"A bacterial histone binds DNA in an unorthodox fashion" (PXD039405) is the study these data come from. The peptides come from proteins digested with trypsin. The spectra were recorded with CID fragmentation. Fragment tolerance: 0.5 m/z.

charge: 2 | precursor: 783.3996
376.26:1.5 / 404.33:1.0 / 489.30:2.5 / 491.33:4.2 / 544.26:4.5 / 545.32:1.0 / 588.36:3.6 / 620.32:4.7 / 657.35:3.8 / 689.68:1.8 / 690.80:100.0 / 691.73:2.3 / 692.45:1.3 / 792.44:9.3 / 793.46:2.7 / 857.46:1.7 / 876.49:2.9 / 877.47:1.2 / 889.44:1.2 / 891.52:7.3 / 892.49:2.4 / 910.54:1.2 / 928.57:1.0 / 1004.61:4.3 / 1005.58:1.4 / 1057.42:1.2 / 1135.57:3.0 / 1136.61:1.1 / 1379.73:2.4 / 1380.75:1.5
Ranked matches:
1) SVPFMLVTAESEQK, 0.99
Chemical formula: C69H112N16O23S
Monoisotopic mass: 1564.7807 Da
Explained intensity: 87%
Cleavages seen: 8 of 13
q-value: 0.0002
Protein: Response regulator (B9G79_09925, A0A1Z3N8R7)
Position in protein: 85-98
Taxon: Bdellovibrio bacteriovorus
Precursor neutral mass: 1564.785 Da
Residues the ladder does not order: S1-V2, P3-F4, T8-A9, E12-K14
Assigned peaks:
* 404.33 = y3
* 491.33 = y4
* 620.32 = y5
* 792.44 = y7
* 891.52 = y8
* 1004.61 = y9
* 1135.57 = y10
* 1379.73 = y12
* 690.80 = y12 2+
* 544.26 = b5-H2O
* 657.35 = b6-H2O
* 928.57 = b9-H2O
* 793.46 = y7 13C
* 892.49 = y8 13C
* 1005.58 = y9 13C
* 1136.61 = y10 13C
* 1380.75 = y12 13C